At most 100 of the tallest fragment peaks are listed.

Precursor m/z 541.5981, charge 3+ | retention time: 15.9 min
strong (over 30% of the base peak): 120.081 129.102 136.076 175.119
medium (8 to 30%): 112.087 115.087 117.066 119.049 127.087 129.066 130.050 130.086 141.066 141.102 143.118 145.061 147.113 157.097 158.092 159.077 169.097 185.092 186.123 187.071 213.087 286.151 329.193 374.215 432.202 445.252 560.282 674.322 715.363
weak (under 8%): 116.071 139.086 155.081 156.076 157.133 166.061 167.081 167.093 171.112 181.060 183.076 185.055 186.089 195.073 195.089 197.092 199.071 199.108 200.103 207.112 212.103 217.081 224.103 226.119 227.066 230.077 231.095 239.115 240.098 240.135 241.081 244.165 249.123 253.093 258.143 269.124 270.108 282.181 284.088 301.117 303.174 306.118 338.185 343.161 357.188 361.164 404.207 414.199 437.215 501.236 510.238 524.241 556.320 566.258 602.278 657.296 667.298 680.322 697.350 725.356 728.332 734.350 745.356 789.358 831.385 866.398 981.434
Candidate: [Carbamidomethyl]-IKEASEYANDAAQR
Estimated confidence: 75%
Other contenders: IK[Carbamidomethyl]EASEYANDAAQR (10%)
Positional isomers that this scan does not fully resolve.
Explained peaks for the leading candidate:
* 136.08 = immonium Y
* 175.12 = y1
* 445.25 = y4
* 560.28 = y5
* 143.12 = a1
* 674.32 = y6
* 374.22 = y3
* 158.09 = y1-17
* 141.10 = b2-18^2
* 286.15 = y2-17
* 112.09 = immonium R-17
* 715.36 = b6
* 282.18 = b2-17
* 745.36 = y7
* 303.17 = y2
* 657.30 = y6-17
* 728.33 = y7-17
* 697.35 = b6-18
* 171.11 = b1
* 357.19 = y3-17

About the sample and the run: Cleavage enzyme: trypsin. Fragmentation | HCD.